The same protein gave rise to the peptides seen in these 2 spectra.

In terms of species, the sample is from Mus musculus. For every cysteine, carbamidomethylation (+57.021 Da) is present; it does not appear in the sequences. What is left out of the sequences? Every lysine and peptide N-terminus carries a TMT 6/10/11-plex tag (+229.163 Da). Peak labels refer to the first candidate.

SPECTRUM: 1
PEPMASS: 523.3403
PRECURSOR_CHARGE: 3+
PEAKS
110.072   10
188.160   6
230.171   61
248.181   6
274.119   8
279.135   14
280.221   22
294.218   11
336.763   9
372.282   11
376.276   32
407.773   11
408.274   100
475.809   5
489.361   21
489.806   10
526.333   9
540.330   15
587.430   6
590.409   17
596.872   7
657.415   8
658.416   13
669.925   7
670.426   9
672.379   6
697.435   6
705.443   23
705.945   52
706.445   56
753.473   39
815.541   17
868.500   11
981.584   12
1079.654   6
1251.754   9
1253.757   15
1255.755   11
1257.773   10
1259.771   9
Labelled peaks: y1 +K at 376.276 | y2 +L at 489.361 | y3 +T at 590.409 | y4 +Y at 753.473 | y5 +N(deam) at 868.500 | y6 +L at 981.584 | b1 +K at 587.430 | b1^2 at 294.218 | b3 +LN(deam) at 815.541 | b3^2 at 408.274 | b4^2 +Y at 489.806 | b5 +T at 1079.654 | b5^2 at 540.330 | b6^2 +L at 596.872 | tag ion at 230.171
Proposed peptide: KLN(deam)YTLK
Estimated confidence: 99%

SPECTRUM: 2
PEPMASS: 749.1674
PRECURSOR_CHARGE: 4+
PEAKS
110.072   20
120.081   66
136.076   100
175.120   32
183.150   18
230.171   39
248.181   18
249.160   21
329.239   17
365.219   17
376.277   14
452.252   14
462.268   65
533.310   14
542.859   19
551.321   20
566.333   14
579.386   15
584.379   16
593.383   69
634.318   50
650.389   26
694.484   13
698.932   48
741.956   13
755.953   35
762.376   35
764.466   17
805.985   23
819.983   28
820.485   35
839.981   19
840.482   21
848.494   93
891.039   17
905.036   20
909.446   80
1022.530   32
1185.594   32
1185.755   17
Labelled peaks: y1 +R at 175.120 | y4 +STV at 462.268 | y6 +GN(deam) at 634.318 | y7 +Q at 762.376 | y8 +F at 909.446 | y9 +I at 1022.530 | y10 +Y at 1185.594 | b1 +V at 329.239 | b7^2 at 542.859 | b8 +T at 1185.755 | b8^2 at 593.383 | b10^2 +PN at 698.932 | b11^2 +N at 755.953 | b12^2 +Q at 819.983 | b13^2 +G at 848.494 | b14^2 +L at 905.036 | b4-17 at 694.484 | b8-18^2 at 584.379 | b13-17^2 at 839.981 | imm. F at 120.081 | imm. Y at 136.076 | tag ion at 230.171 | b12^2 13C at 820.485 | b13-17^2 13C at 840.482
Proposed peptide: VILRPYLTPNNQGLYIFQGN(deam)STVR
Estimated confidence: 99%

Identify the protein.
Aminopeptidase N (Anpep, P97449).

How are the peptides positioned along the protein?
VILRPYLTPNNQGLYIFQGNSTVR (87-110), KLNYTLK (126-132).

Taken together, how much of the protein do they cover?
3% of the protein: 31 of 966 residues.